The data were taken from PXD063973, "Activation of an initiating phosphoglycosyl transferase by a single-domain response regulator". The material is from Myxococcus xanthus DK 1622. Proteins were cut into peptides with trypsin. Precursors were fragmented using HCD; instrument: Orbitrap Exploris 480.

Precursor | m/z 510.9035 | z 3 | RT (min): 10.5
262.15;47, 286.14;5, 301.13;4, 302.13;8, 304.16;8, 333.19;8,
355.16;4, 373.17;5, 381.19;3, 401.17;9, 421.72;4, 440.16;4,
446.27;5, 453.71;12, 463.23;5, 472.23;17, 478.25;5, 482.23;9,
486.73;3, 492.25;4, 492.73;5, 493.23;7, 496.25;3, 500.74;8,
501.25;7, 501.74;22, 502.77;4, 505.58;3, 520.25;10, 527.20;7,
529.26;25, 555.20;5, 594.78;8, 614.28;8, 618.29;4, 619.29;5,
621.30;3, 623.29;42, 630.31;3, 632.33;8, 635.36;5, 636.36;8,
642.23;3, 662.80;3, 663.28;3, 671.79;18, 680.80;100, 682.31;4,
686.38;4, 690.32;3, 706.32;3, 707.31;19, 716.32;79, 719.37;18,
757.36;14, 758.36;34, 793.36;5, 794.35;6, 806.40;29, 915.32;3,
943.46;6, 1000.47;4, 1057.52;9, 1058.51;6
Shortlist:
#1 VADGMGGHSSGEIASR	99%
Mods: none
Formula: C60H99N21O24S
Mass error: -0.4 ppm
Matched intensity: 64%
Backbone bonds with an ion: 13 of 15
Source protein: Protein phosphatase 1 (pph1, Q1DAQ0)
Residues: 33-48
Specificity: one end was not made by the enzyme
Peak identities: y(2) (262.15); b(3) (286.14); y(3) (333.19); y(4) (446.27); y(9)-H2O++ (463.23); y(9)++ (472.23); y(10)++ (500.74); y(11)-H2O++ (520.25); y(11)++ (529.26); y(12)++ (594.78); y(13)-H2O++ (614.28); y(13)++ (623.29); y(6) (632.33); y(14)-H2O++ (671.79); y(14)++ (680.80); y(15)-H2O++ (707.31); y(15)++ (716.32); y(7) (719.37); y(8) (806.40); y(9) (943.46); y(10) (1000.47); y(11) (1057.52)